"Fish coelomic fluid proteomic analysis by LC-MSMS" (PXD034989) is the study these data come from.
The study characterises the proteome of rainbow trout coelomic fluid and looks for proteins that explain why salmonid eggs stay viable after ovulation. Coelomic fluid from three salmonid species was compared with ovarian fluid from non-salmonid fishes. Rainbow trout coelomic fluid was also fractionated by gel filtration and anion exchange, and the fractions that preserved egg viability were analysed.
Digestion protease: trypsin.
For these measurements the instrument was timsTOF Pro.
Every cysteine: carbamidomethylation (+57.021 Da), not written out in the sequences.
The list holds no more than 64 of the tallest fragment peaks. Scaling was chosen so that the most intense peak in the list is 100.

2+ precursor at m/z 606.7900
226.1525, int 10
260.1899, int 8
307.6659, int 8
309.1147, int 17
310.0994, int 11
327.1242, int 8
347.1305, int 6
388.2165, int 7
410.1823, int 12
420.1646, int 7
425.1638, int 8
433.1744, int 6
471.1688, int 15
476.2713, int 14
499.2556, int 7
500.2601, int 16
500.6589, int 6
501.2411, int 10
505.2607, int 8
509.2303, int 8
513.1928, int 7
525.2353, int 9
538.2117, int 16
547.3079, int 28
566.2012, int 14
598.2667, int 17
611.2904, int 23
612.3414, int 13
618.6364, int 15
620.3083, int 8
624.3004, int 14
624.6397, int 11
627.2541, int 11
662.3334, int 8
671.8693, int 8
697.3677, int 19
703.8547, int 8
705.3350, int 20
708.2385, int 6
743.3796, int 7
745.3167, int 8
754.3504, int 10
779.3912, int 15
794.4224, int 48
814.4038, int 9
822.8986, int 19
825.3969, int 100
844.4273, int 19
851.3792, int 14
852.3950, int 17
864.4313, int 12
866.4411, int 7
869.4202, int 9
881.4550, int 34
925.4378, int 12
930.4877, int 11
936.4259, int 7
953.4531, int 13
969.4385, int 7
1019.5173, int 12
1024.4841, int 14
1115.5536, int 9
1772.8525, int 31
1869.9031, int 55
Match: STAQYDASELK
Chance of being right: 0.50
Competing matches: STAQYDASEIK, 0.50
Peak annotations for the leading candidate:
- 476.27: y4
- 547.31: y5
- 662.33: y6
- 825.40: y7
- 936.43: y8-NH3
- 953.45: y8
- 1024.48: y9